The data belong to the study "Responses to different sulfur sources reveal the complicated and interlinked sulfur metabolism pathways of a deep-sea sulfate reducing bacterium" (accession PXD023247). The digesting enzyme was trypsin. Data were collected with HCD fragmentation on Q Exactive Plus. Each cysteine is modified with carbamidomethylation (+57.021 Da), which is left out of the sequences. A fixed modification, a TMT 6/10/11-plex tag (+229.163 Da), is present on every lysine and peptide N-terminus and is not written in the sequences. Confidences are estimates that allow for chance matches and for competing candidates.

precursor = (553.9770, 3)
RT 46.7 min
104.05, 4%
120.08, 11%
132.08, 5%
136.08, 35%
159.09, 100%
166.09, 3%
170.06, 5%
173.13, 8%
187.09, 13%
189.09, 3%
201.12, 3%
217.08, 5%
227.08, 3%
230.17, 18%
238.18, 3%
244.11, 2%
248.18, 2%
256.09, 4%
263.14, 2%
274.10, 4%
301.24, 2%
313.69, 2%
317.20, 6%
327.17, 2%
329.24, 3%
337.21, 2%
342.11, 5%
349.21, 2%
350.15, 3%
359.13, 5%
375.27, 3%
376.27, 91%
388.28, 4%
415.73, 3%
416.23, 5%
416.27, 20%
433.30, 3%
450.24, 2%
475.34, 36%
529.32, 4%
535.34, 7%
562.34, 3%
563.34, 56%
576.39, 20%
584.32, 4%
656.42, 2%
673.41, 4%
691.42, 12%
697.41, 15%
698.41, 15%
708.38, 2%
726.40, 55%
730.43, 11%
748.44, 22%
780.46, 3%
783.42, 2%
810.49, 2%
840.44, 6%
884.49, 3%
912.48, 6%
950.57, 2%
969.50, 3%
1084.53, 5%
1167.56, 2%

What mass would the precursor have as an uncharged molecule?
M = (m/z − 1.00728) × 3 = 1658.909 Da.

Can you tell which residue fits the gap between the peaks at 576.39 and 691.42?
Difference 115.03, in line with aspartate (D) (residue mass 115.03).

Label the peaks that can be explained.
159.09 = W immonium | 376.27 = y1 | 563.34 = b3 | 726.40 = b4 | 475.34 = y2 | 136.08 = Y immonium | 748.44 = y5 | 416.27 = b2 | 576.39 = y3 | 230.17 = intact tag | 698.41 = a4 | 691.42 = y4 | 120.08 = F immonium | 730.43 = y5-H2O | 173.13 = int(TV-CO) | 535.34 = a3 | 912.48 = b5 | 317.20 = b1 | 1084.53 = b7 | 359.13 = int(WGD) | 217.08 = int(DT) | 256.09 = int(GDT-H2O) | 673.41 = y4-H2O | 274.10 = int(GDT) | 388.28 = a2 | 201.12 = int(TV) | 350.15 = int(YW) | 189.09 = int(DT-CO) | 969.50 = b6 | 884.49 = a5 | 238.18 = y2++ | 337.21 = y4-H2O++ | 1167.56 = b8-H2O | 244.11 = int(WG)

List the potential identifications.
  SVFYWGDTVK	99%